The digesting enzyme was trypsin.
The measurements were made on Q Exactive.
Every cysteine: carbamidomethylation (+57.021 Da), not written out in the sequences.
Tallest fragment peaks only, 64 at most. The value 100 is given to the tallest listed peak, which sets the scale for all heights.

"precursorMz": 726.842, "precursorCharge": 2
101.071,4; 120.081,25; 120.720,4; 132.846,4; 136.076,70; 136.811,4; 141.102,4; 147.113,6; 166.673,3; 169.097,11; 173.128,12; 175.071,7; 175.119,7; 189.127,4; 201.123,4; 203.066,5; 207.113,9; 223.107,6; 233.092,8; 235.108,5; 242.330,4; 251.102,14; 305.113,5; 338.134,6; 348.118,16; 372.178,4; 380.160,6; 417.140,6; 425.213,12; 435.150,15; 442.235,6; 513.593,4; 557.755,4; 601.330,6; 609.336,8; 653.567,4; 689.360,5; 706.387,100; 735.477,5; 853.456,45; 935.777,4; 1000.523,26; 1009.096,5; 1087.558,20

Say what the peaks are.
y1 = 175.119; y3 = 425.213; y5 = 609.336; y6 = 706.387; y7 = 853.456; y8 = 1000.523; y9 = 1087.558; b2 = 203.066; y6-17 = 689.360; b3-18 = 348.118; b4-18 = 435.150; a2 = 175.071; a3 = 338.134; int. PA-28 = 141.102; int. PA = 169.097; int. IS-28 = 173.128; int. IS = 201.123; int. SF-28 = 207.113; int. SY-28 = 223.107; int. SY-18 = 233.092; int. SF = 235.108; int. SY = 251.102; imm(F) = 120.081; imm(Y) = 136.076

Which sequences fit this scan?
  DSYSFFPAISYR, confident, 99%

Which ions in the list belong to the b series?
b2.